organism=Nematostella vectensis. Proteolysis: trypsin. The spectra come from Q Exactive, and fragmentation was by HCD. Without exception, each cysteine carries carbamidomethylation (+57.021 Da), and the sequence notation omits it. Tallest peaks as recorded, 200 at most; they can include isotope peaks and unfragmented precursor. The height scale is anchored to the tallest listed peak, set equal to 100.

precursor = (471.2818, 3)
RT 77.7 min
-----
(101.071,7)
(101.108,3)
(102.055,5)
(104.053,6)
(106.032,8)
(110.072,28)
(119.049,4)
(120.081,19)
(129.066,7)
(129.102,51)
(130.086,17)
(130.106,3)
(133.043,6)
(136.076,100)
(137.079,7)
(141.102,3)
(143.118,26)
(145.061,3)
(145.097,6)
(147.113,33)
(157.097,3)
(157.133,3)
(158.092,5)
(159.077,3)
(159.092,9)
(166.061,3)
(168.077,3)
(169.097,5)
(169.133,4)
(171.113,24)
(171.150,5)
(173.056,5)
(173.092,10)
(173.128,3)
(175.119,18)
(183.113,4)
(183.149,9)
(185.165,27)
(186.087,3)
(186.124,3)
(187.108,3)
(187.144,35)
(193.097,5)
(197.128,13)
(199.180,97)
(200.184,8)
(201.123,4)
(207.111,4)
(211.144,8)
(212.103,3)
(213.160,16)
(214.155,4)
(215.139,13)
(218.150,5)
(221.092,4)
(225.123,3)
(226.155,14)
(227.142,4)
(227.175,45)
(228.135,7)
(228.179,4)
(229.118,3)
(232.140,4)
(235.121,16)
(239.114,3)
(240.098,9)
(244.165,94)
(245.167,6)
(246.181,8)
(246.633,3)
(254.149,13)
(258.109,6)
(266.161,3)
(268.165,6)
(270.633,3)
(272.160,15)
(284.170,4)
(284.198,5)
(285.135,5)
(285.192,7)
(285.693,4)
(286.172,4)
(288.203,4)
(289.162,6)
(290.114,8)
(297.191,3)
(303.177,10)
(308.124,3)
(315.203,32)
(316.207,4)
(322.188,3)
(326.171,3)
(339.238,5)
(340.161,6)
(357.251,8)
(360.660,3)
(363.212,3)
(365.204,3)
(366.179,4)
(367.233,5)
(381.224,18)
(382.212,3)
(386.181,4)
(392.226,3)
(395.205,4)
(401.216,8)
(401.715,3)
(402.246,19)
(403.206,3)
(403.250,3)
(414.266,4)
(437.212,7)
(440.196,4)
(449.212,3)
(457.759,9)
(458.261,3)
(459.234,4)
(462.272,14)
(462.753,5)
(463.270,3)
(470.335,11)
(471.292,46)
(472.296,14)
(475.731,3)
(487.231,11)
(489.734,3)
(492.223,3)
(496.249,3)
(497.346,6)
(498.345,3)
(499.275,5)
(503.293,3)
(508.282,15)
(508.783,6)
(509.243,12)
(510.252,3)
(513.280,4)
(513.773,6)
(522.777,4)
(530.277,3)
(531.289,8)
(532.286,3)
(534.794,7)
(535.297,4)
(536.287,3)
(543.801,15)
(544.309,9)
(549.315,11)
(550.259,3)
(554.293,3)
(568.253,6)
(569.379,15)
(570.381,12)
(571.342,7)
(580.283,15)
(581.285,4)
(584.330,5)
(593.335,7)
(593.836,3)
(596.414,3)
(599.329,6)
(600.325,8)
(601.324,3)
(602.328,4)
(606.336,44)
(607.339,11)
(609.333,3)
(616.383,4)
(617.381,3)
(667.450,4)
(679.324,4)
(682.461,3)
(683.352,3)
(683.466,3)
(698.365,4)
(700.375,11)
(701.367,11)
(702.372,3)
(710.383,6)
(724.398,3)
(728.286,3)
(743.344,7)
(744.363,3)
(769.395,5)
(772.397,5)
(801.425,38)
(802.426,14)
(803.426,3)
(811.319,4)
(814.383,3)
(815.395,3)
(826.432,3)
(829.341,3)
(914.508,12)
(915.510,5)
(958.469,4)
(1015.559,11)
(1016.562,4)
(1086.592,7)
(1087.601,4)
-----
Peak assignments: 147.113 (y1); 218.150 (y2); 315.203 (y3); 462.272 (y4); 599.329 (y5); 700.375 (y6); 801.425 (y7); 401.216 (y7 2+); 914.508 (y8); 457.759 (y8 2+); 1015.559 (y9); 508.282 (y9 2+); 1086.592 (y10); 543.801 (y10 2+); 593.335 (y11 2+); 227.175 (b2); 549.315 (b10 2+); 129.102 (y1-H2O); 130.086 (y1-NH3); 201.123 (y2-NH3); 297.191 (y3-H2O); 683.352 (y6-NH3); 499.275 (y9-H2O 2+); 534.794 (y10-H2O 2+); 584.330 (y11-H2O 2+); 199.180 (a2); 254.149 (int(VAT-H2O)); 272.160 (int(VAT)); 284.198 (int(LVA)); 340.161 (int(TTH)); 386.181 (int(THF)); 487.231 (int(TTHF)); 101.108 (Imm-K); 110.072 (Imm-H); 120.081 (Imm-F); 130.106 (y1-H2O 13C); 200.184 (a2 13C); 228.179 (b2 13C); 316.207 (y3 13C); 401.715 (y7 2+ 13C); 458.261 (y8 2+ 13C); 508.783 (y9 2+ 13C); 535.297 (y10-H2O 2+ 13C); 593.836 (y11 2+ 13C); 802.426 (y7 13C); 803.426 (y7 13C2); 915.510 (y8 13C); 1016.562 (y9 13C); 1087.601 (y10 13C)
Call: ILVATITTHFPAK
Confidence in the match: 0.99
Other candidates: nothing close
Mods: none
Molecular formula: C67H110N16O17
Theoretical neutral mass: 1410.8235 Da
Error: +0.1 ppm
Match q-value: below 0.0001
Protein match: 3-keto-disaccharide hydrolase domain-containing protein (NEMVEDRAFT_v1g246689, A7SQ30)
Organism: Nematostella vectensis
Observed mass: 1410.824 Da